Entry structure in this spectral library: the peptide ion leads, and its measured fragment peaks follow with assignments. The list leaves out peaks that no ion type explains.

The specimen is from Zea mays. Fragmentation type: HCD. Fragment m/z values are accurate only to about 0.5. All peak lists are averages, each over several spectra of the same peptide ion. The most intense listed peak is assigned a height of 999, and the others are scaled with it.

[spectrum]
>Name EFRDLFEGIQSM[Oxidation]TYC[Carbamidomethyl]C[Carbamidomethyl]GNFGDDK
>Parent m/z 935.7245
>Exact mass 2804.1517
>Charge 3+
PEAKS
'994.54': 999 "b8"
'1235.58': 795 "y10"
'1072.47': 687 "y9"
'1107.64': 583 "b9"
'129.19': 554 "y1-H2O"
'1079.61': 539 "a9"
'434.25': 510 "y4"
'581.27': 469 "y5"
'752.41': 435 "y7"
'912.45': 434 "y8"
'1236.62': 427 "y10 13C"
'1108.68': 383 "b9 13C"
'1073.45': 361 "y9 13C"
'262.23': 356 "y2"
'808.56': 342 "b6"
'995.58': 327 "b8 13C"
'136.00': 326 "immonium Y"
'1336.63': 268 "y11"
'661.51': 268 "b5"
'1337.68': 261 "y11 13C"
'913.50': 243 "y8 13C"
'919.54': 243 "b7-H2O"
'938.55': 236 "b15-H2O++"
'695.40': 231 "y6"
'753.48': 224 "y7 13C"
'1570.76': 192 "b13"
'582.41': 188 "y5 13C"
'147.26': 187 "y1"
'435.22': 187 "y4 13C"
'809.47': 182 "b6 13C"
'1089.61': 170 "b9-H2O"
'909.52': 169 "a7"
'548.36': 164 "b4"
'1217.70': 160 "b10-H2O"
'249.13': 160 "a2"
'920.55': 152 "b7-H2O 13C"
'1218.57': 142 "b10-H2O 13C"
'377.26': 130 "y3"
'1027.73': 123 "b16++"
'531.35': 122 "b4-NH3"
'359.19': 122 "y3-H2O"
'790.50': 119 "b6-H2O"
'678.38': 119 "y6-NH3"
Estimated probability: 99%

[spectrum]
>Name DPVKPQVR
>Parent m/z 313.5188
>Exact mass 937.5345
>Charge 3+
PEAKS
'499.40': 999 "y4"
'175.16': 261 "y1"
'500.34': 206 "y4 13C"
'385.27': 163 "y3-NH3"
'274.27': 128 "y2"
'250.27': 121 "y4++"
'402.35': 111 "y3"
'482.38': 96 "y4-NH3"
'185.16': 96 "a2"
'158.15': 85 "y1-NH3"
'627.48': 74 "y5"
'726.54': 31 "y6"
'386.30': 30 "y3-NH3 13C"
'382.87': 24 "b7++"
'195.19': 22 "b2-H2O"
'628.48': 21 "y5 13C"
'483.36': 20 "y4-NH3 13C"
'403.35': 18 "y3 13C"
Estimated probability: 99%

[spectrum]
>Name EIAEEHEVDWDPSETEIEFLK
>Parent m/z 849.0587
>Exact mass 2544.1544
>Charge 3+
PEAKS
'1192.70': 999 "y10"
'1193.69': 681 "y10 13C"
'1353.65': 599 "b11"
'1354.66': 592 "b11 13C"
'1095.66': 581 "y9"
'1034.53': 524 "b9-H2O"
'879.60': 521 "y7"
'1052.56': 480 "b9"
'1096.64': 389 "y9 13C"
'1008.61': 386 "y8"
'838.47': 348 "b7"
'1035.57': 341 "b9-H2O 13C"
'820.41': 332 "b7-H2O"
'880.56': 327 "y7 13C"
'649.49': 317 "y5"
'937.56': 296 "b8"
'1335.65': 285 "b11-H2O"
'778.55': 271 "y6"
'536.40': 251 "y4"
'1053.55': 231 "b9 13C"
'588.04': 223 "y10-H2O++"
'810.46': 219 "a7"
'821.54': 216 "b7-H2O 13C"
'1009.62': 207 "y8 13C"
'709.46': 207 "b6"
'296.16': 198 "b3-H2O"
'839.44': 194 "b7 13C"
'314.27': 184 "b3"
'938.55': 179 "b8 13C"
'518.35': 107 "y4-H2O"
'991.66': 92 "y8-NH3"
Estimated probability: 99%